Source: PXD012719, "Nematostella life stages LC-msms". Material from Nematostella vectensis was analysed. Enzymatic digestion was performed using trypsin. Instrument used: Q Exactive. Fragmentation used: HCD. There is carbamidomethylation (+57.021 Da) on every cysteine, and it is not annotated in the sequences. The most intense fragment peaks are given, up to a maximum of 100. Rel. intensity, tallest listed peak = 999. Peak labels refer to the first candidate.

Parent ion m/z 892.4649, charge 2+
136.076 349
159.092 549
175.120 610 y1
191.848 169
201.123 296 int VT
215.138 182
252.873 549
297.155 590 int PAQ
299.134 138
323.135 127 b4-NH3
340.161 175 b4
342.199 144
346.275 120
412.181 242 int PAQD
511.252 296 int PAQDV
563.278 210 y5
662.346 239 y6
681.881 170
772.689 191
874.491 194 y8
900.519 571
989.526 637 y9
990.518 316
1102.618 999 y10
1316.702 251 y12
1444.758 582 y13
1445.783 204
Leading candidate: GNPAQDVIDLVVTATDR
Confidence: 0.99
Modifications: none | Formula: C75H126N22O28 | Calculated mass: 1782.9112 Da | Precursor error: +2.3 ppm | Explained intensity: 60% | Observed mass: 1782.915 Da | Order not shown by the fragments: G1-A4, D6-V7, L10-V11, T13-D16